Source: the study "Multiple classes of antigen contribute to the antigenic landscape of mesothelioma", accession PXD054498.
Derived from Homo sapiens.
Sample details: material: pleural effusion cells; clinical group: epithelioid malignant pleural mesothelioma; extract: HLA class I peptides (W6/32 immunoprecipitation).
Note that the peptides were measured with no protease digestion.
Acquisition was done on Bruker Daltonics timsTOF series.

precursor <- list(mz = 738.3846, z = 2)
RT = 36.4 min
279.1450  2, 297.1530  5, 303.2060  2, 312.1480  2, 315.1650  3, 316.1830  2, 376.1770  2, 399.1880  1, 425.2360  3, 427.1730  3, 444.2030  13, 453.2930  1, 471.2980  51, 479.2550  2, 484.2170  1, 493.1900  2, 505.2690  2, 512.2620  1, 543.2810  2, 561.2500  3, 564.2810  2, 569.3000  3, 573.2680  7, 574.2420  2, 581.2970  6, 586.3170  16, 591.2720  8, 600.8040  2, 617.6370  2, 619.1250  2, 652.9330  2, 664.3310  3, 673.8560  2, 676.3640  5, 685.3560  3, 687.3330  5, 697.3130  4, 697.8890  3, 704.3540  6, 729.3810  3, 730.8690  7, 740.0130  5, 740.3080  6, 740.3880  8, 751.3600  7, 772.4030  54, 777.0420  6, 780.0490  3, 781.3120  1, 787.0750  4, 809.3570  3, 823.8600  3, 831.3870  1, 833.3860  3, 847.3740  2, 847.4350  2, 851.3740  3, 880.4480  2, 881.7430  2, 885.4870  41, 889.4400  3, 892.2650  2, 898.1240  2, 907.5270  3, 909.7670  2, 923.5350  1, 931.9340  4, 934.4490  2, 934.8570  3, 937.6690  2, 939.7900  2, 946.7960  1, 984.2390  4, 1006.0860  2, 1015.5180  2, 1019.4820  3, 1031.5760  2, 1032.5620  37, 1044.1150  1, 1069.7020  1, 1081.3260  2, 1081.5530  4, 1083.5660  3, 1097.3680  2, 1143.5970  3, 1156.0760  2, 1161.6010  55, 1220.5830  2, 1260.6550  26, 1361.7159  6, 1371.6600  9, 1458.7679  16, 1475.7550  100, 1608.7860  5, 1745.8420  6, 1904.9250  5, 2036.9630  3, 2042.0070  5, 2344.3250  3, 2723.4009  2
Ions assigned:
m/z 303.2060: y_2 +KR
m/z 471.2980: y_4 +PA
m/z 586.3170: y_5 +D
m/z 772.4030: y_6 +W
m/z 885.4870: y_7 +L
m/z 1032.5620: y_8 +F
m/z 1161.6010: y_9 +E
m/z 581.2970: y_9^2
m/z 1260.6550: y_10 +V
m/z 1361.7159: y_11 +T
m/z 315.1650: b_3 +NTV
m/z 444.2030: b_4 +E
m/z 591.2720: b_5 +F
m/z 704.3540: b_6 +L
m/z 453.2930: y_4-H2O
m/z 569.3000: y_5-NH3
m/z 1015.5180: y_8-NH3
m/z 1143.5970: y_9-H2O
m/z 297.1530: b_3-H2O
m/z 427.1730: b_4-NH3
m/z 573.2680: b_5-H2O
m/z 574.2420: b_5-NH3
m/z 687.3330: b_6-NH3
m/z 676.3640: a_6
m/z 729.3810: parent-H2O^2
m/z 1475.7550: parent
m/z 376.1770: internal VEF
Call: NTVEFLWDPAKR, probability 99%
Formula: C68H102N18O19 | Monoisotopic mass: 1474.7569 Da | Precursor mass error: -1.5 ppm | Intensity explained: 68% | Cleavages seen: 9 of 11 | Protein match: Alpha-globin transcription factor CP2 (TFCP2, Q12800) | Position in protein: 171-182 | Measured neutral mass: 1474.755 Da | Stretches of unproven order: P9-A10, K11-R12